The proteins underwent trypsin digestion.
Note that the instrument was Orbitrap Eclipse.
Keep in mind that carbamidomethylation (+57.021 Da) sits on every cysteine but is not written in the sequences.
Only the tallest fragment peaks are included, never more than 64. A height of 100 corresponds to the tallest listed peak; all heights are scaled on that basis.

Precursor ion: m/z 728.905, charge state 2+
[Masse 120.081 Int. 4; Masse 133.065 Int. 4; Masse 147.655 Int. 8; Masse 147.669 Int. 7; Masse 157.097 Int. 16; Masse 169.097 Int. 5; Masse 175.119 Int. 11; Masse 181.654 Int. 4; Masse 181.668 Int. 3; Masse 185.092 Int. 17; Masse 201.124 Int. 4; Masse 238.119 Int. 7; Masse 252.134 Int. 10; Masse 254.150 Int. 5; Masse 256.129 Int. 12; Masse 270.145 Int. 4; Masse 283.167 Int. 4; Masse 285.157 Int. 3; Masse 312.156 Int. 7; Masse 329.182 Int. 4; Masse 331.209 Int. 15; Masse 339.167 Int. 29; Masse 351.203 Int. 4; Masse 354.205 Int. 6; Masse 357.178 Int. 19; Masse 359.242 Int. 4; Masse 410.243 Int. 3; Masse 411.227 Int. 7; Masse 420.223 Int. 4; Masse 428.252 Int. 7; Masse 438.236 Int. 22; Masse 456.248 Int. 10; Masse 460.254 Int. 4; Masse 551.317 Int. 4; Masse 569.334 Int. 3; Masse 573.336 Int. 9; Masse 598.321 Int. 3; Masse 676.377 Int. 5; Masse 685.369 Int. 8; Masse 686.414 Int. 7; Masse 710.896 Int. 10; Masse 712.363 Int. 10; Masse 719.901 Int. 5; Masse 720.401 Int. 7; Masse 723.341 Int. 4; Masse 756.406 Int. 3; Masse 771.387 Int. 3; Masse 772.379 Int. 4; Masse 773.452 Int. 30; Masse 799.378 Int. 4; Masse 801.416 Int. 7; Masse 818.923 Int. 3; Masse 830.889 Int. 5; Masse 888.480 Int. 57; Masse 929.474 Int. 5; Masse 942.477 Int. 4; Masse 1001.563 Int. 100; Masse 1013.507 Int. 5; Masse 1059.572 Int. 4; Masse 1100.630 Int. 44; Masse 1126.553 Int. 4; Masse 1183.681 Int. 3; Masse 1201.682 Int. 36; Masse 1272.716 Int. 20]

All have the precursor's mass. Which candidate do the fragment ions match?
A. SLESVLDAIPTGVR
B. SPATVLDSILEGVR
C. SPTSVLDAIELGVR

Answer: B (SPATVLDSILEGVR). Matched b and y ions per candidate: 3 for A, 17 for B and 8 for C.

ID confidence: almost certain
Peak identities: 175.119 y1 +R; 331.209 y3 +GV; 460.254 y4 +E; 573.336 y5 +L; 686.414 y6 +I; 773.452 y7 +S; 888.480 y8 +D; 1001.563 y9 +L; 1100.630 y10 +V; 1201.682 y11 +T; 1272.716 y12 +A; 185.092 b2 +SP; 256.129 b3 +A; 357.178 b4 +T; 456.248 b5 +V; 569.334 b6 +L; 771.387 b8 +DS; 1183.681 y11-H2O; 676.377 y13-H2O++; 238.119 b3-H2O; 339.167 b4-H2O; 438.236 b5-H2O; 551.317 b6-H2O; 157.097 a2; 329.182 a4; 428.252 a5; 719.901 prec-H2O++; 720.401 prec-NH3++; 169.097 internal PA; 201.124 internal TV; 252.134 internal PAT-H2O; 270.145 internal PAT